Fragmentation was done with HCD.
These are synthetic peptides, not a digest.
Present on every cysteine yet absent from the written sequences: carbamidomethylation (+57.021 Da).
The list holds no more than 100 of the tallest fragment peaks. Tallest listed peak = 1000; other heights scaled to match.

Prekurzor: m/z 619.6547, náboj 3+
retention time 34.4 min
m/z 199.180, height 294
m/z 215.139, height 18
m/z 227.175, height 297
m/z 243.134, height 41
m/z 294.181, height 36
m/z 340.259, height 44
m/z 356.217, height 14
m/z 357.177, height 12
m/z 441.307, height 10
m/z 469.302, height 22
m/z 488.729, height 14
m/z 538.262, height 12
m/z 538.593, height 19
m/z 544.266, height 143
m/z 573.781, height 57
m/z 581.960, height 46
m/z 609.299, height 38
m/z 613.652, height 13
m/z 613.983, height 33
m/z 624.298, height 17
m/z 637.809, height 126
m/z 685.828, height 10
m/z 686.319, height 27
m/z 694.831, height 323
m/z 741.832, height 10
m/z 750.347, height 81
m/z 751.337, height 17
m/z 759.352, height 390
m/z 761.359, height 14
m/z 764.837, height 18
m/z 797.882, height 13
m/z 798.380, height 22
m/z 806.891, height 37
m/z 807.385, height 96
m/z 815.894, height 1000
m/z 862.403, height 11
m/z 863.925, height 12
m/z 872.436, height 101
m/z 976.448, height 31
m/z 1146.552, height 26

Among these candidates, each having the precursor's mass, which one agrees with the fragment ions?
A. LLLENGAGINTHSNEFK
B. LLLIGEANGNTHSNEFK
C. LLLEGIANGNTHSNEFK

(A)
Matches among the b and y ions: 17 for A, 11 for B and 13 for C.

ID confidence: almost certain, 99%
Fragment ions: 815.89 is y15²⁺, 759.35 is y14²⁺, 694.83 is y13²⁺, 227.18 is b2, 199.18 is a2, 544.27 is y15³⁺, 637.81 is y12²⁺, 872.44 is y16²⁺, 807.39 is y15-NH3²⁺, 750.35 is y14-H2O²⁺, 573.78 is y10²⁺, 581.96 is y16³⁺, 340.26 is b3, 243.13 is LE internal, 609.30 is y11²⁺, 806.89 is y15-H2O²⁺, 294.18 is y2, 613.98 is precursor-NH3³⁺, 976.45 is y8, 686.32 is y13-NH3²⁺, 1146.55 is y10, 469.30 is b4, 215.14 is LE-CO internal, 624.30 is y5, 356.22 is LLE internal, 761.36 is y6, 488.73 is y8²⁺, 613.65 is precursor-H2O³⁺, 357.18 is LEN internal, 863.93 is y16-NH3²⁺, 862.40 is y7, 441.31 is a4, 685.83 is y13-H2O²⁺